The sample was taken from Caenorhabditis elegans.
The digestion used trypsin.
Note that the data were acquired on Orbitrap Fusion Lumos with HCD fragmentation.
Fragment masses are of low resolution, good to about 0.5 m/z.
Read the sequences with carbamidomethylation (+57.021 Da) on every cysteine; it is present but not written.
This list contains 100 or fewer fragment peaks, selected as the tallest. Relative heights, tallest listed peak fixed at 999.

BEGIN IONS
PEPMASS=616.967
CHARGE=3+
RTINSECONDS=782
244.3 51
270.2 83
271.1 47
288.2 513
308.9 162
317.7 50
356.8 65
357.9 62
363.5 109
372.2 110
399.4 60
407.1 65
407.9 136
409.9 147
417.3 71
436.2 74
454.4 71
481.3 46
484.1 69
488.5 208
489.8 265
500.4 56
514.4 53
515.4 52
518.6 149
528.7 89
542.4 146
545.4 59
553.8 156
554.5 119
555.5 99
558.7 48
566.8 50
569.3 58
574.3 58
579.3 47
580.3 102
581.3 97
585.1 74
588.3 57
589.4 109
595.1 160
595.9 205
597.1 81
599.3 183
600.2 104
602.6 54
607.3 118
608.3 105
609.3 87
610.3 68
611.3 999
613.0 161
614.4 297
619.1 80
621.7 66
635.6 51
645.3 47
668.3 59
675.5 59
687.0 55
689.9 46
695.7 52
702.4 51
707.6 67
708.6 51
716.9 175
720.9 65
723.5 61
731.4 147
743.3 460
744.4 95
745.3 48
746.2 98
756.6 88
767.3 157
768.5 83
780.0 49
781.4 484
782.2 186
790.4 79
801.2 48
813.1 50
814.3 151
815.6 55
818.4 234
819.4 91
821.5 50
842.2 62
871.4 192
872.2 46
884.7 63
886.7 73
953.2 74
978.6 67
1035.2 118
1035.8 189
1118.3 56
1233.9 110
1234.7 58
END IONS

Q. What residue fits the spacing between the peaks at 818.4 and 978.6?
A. Difference 160.2, in line with cysteine (C) with carbamidomethylation (residue mass 160.0).

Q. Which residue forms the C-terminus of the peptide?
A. R (arginine).

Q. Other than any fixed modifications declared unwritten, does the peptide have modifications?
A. Nope.

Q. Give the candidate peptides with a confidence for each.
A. RIETNEAGCSDKAEIR
Chance of being right: 99%

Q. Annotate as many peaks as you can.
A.
b2: 270.2
y2: 288.2
y5^2: 308.9
b6^2: 372.2
b7^2: 407.9
y7^2: 409.9
y3: 417.3
y4: 488.5
y8^2: 489.8
b4: 500.4
y9^2: 518.6
y10^2: 553.8
y5-NH3: 599.3
prec-H2O^3: 611.3
b5: 614.4
y12^2: 675.5
b13^2 or y13-H2O^2: 716.9
y6: 731.4
b6: 743.3
b6 isotope: 744.4
b14^2: 781.4
y14^2: 790.4
b7: 814.3
y7: 818.4
y7 isotope: 819.4
b8: 871.4
y8: 978.6

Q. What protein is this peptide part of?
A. BIG2 domain-containing protein (npp-12, P91495), residues 64 to 79.